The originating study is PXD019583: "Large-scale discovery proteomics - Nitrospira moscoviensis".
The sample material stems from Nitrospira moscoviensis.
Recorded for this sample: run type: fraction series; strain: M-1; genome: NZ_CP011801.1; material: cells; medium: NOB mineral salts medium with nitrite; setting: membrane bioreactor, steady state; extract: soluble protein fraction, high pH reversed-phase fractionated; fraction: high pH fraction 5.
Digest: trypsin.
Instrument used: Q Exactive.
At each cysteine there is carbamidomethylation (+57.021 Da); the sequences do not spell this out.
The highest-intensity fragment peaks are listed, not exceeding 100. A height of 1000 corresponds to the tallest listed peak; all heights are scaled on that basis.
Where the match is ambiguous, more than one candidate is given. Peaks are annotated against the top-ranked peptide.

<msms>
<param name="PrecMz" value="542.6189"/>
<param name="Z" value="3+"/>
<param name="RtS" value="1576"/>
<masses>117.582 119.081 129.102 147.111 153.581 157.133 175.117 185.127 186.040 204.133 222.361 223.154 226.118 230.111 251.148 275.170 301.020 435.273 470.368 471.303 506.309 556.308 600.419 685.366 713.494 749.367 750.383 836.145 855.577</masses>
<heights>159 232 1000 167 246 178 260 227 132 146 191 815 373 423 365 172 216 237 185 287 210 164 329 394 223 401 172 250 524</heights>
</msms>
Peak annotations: y1+ at 147.111; y2+ at 204.133; y3+ at 275.170; y7+ at 749.367; b2+ at 251.148; b4+ at 435.273; b5+ at 506.309; y1-H2O+ at 129.102; y7-CH4SO+ at 685.366; a2+ at 223.154
Hits:
1. HIALANKEPMVM[Oxidation]AGK (prob. 50%)
2. HIALANKEPM[Oxidation]VMAGK (prob. 50%)
Same sequence; the site is what is uncertain.
Species: Nitrospira moscoviensis
Precursor neutral mass: 1624.835 Da